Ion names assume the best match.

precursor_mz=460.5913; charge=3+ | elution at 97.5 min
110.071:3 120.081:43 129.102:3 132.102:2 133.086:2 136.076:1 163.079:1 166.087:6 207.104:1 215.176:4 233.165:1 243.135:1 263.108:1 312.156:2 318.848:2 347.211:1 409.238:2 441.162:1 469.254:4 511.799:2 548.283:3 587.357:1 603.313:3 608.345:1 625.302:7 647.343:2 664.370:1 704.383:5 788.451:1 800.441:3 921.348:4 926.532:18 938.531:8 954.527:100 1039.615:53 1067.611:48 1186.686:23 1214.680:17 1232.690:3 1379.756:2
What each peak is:
166.087,y1 +F
548.283,b4
704.383,b5 +R
409.238,b6++ +I
954.527,b7 +H
1067.611,b8 +I
1214.680,b9 +F
800.441,b6-NH3
469.254,b7-NH3++
926.532,a7
1039.615,a8
1186.686,a9
1379.756,parent
110.071,H immonium
120.081,F immonium
136.076,Y immonium
Possible sequences:
1. RYIDRIHIFF 99%
Formula: C67H98N18O14
Backbone bonds with an ion: 6 of 9
Protein match: Pre-mRNA-processing-splicing factor 8 (PRPF8, Q6P2Q9)
Protein's organism: Homo sapiens
Residues whose order the peaks leave open: R1-D4

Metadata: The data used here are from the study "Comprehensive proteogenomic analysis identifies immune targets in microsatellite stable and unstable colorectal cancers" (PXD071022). Sample source (organism): Homo sapiens. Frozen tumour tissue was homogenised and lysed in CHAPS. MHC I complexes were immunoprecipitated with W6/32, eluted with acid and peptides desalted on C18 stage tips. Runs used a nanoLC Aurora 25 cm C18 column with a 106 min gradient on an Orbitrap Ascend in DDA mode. Recorded for this sample: material: primary tumor tissue (large intestine); clinical group: colorectal adenocarcinoma; extract: HLA class I peptides (W6/32 immunoprecipitation). Digestion protocol: none (no protease). The data come from Orbitrap Ascend.